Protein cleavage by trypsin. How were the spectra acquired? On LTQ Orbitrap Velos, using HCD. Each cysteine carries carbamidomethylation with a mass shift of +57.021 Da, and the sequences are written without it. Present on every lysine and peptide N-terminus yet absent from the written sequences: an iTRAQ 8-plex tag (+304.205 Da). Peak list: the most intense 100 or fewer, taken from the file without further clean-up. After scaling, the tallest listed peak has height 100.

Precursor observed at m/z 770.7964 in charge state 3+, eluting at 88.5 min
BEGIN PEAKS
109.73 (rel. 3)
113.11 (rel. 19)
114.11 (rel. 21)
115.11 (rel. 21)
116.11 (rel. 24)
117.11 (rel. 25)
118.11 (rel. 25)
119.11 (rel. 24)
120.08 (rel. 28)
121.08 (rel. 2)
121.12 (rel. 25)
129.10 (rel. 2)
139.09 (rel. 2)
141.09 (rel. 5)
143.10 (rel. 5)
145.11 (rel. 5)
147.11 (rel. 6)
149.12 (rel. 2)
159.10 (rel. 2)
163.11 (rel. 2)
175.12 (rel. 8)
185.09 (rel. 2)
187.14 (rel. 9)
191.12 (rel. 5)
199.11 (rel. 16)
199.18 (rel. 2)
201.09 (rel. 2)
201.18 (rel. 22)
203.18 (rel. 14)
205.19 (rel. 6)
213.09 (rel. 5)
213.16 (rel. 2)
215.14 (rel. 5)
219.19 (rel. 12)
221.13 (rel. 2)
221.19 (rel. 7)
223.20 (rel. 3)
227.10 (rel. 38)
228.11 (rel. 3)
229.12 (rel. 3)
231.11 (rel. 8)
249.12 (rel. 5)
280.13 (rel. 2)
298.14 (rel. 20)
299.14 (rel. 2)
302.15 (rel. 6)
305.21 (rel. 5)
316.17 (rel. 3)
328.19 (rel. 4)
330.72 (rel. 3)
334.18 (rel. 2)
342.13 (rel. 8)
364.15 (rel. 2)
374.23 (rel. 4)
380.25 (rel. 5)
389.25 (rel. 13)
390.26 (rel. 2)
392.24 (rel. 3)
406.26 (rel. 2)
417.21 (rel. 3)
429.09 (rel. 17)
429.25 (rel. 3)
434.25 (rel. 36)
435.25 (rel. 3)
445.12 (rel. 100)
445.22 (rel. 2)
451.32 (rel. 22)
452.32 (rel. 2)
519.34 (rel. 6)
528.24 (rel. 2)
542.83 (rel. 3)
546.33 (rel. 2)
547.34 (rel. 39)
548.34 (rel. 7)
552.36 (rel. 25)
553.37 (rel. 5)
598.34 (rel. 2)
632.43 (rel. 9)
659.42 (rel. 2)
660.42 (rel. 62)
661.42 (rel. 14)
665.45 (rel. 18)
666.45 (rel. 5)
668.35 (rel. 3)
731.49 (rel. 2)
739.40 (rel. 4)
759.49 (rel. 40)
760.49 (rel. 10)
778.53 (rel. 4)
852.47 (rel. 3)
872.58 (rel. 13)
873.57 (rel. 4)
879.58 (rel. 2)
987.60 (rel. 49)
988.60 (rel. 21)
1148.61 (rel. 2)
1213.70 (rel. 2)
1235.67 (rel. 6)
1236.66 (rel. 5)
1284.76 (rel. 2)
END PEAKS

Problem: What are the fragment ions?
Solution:
660.42 b3
987.60 b6
759.49 b4
547.34 b2
227.10 int. PE
434.25 b1
121.12 tag reporter
552.36 y2
118.11 tag reporter
117.11 tag reporter
119.11 tag reporter
116.11 tag reporter
451.32 y1
114.11 tag reporter
115.11 tag reporter
988.60 b6+i
298.14 int. PEA
113.11 tag reporter
665.45 y3
199.11 int. PE-CO
661.42 b3+i
872.58 b5
760.49 b4+i
632.43 a3
187.14 int. TI-CO
342.13 int. DPE
231.11 int. FT-H2O
548.34 b2+i
519.34 a2
305.21 cleaved tag
215.14 int. TI
553.37 y2+i
249.12 int. FT
213.09 int. DP
666.45 y3+i
778.53 y4
873.57 b5+i
328.19 int. VLD
435.25 b1+i
229.12 int. LD
228.11 int. PE+i
452.32 y1+i
185.09 int. DP-CO
731.49 a4
201.09 int. EA
299.14 int. PEA+i
406.26 a1
213.16 int. LV
1213.70 b8
879.58 y5
280.13 int. PEA-H2O
221.13 int. FT-CO

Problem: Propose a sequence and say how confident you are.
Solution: ELLVLDPEAFTILTK
Confidence in the match: confident